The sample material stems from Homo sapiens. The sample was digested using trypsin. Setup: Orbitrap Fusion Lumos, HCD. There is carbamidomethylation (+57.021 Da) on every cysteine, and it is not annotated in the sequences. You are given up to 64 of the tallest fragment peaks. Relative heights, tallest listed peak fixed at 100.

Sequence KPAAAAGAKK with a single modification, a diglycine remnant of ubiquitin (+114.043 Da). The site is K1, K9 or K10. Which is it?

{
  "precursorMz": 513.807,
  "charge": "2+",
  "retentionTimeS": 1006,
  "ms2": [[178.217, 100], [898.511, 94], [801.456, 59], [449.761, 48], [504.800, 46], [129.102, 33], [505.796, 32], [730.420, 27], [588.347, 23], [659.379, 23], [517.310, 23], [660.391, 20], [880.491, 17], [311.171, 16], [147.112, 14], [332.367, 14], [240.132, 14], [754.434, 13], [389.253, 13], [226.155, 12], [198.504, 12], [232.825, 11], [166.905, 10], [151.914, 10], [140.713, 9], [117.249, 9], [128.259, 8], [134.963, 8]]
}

Compatible with y1 at 147.112 and b9 at 880.491: K9. Not compatible: K10. Checked against y9²⁺ at 449.761, y8 at 801.456 and y9 at 898.511: K9 fits, no fit for K1. With the modification at K9, the peptide reads KPAAAAGAK[GG]K.

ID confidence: 98%
Annotation: y9 at 898.511 | y8 at 801.456 | y9²⁺ at 449.761 | parent-H2O²⁺ at 504.800 | y1-H2O at 129.102 | y7 at 730.420 | y5 at 588.347 | y6 at 659.379 | y4 at 517.310 | b9 at 880.491 | b8-NH3²⁺ at 311.171 | y1 at 147.112 | int. PAA at 240.132 | y2 at 389.253 | b2 at 226.155